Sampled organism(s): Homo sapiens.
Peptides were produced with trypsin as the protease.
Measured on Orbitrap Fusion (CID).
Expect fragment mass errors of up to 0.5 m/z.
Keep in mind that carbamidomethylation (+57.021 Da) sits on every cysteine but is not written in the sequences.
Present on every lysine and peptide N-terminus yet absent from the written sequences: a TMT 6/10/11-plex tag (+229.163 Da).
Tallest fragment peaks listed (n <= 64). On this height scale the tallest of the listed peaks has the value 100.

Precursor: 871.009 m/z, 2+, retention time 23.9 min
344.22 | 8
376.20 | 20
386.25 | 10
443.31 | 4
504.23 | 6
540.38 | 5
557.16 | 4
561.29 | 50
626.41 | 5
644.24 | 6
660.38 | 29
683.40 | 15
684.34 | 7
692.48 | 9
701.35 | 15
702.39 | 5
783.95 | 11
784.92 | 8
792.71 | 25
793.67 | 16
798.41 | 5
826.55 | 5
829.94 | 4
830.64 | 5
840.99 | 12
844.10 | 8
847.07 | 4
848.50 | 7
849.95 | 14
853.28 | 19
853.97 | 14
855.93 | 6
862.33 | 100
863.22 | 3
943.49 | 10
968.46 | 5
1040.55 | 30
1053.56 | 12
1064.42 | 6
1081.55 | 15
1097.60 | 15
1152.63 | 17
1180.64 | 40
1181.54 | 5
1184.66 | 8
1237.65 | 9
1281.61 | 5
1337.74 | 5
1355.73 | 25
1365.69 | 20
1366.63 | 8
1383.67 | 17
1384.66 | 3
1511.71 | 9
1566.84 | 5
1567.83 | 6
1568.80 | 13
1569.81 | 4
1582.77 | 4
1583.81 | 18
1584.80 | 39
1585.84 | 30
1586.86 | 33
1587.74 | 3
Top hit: RGNSGPP[+15.9949]GIVGQK (0.90)
Modifications: oxidation on P7
Theoretical neutral mass: 1740.0048 Da
Explained intensity: 57%
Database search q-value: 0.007
Source protein: Collagen alpha-3(VI) chain (COL6A3, P12111)
Protein positions: 2343-2355
Organism: Homo sapiens
Precursor neutral mass: 1740.003 Da
What each peak is: 862.33: precursor-H2O^2+ | 561.29: y3 | 1180.64: b10 | 1040.55: y8 | 660.38: y4 | 1355.73: y12 | 1365.69: b12 | 376.20: y1 | 1152.63: a10 | 1081.55: b9 | 701.35: b5 | 1097.60: y9 | 683.40: b5-H2O or b12^2+ | 1053.56: a9 | 943.49: y7 | 386.25: b1 | 1237.65: b11 | 1184.66: y10 | 1366.63: b12 M+1 | 504.23: y2 | 1064.42: b9-NH3 | 644.24: b4 | 968.46: b8 | 798.41: b6 | 540.38: b3-NH3 | 1281.61: y11-NH3 | 702.39: b5 M+1 | 1181.54: b10 M+1 | 626.41: b4-H2O | 557.16: b3 | 443.31: b2